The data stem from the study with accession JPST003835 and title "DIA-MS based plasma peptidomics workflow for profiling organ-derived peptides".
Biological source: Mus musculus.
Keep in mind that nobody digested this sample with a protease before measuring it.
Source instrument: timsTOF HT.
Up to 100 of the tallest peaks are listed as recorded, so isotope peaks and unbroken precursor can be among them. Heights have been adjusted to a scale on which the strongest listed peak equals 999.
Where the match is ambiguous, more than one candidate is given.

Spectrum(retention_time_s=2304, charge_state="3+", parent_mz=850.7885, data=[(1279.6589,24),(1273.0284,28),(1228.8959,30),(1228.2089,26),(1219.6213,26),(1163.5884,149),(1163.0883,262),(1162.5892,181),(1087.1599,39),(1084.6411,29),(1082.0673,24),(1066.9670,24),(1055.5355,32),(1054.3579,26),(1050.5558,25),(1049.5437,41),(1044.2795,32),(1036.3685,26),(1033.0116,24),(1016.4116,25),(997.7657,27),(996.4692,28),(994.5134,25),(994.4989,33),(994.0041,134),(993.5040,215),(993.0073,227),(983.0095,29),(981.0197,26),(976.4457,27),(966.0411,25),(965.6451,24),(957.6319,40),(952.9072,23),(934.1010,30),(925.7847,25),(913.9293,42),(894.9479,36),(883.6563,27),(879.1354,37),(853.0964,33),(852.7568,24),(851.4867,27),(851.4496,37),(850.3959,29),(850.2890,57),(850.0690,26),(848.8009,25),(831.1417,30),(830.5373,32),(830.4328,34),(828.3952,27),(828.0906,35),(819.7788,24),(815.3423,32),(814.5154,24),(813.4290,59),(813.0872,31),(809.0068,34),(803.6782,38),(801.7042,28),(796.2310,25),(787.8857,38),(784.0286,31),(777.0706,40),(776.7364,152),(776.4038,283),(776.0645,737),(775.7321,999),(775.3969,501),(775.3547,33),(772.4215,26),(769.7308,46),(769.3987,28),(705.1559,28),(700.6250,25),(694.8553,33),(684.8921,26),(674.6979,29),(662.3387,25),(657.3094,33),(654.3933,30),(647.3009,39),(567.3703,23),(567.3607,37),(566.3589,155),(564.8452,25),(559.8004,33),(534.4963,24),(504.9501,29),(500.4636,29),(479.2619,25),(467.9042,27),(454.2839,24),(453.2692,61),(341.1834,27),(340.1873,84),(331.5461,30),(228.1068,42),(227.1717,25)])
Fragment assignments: 227.1717 [b2], 340.1873 [int(LPE)], 453.2692 [b4], 566.3589 [b5], 567.3607 [b5 13C], 647.3009 [y5], 694.8553 [y12(2+)], 775.3969 [y6], 776.4038 [y6 13C], 787.8857 [y13(2+)], 813.0872 [y21(3+)], 813.4290 [y21(3+) 13C], 993.0073 [y17(2+)], 993.5040 [y17(2+) 13C], 994.0041 [y17(2+) 13C2], 994.4989 [y17(2+) 13C3], 994.5134 [y17(2+) 13C3], 1049.5437 [y18(2+)], 1162.5892 [y20(2+)], 1163.0883 [y20(2+) 13C], 1163.5884 [y20(2+) 13C2]
Rank 1: ILPELPLEAWPATDKTKREEVD, 0.90
Calculated monoisotopic mass: 2549.3377 Da
Protein: Amelogenin, X isoform (Amelx, P63277)
Location: 189-210
Taxon: Mus musculus
Precursor neutral mass: 2549.344 Da
Order taken from the database: P3-E4, P6-A9, P11-T16, R18-D22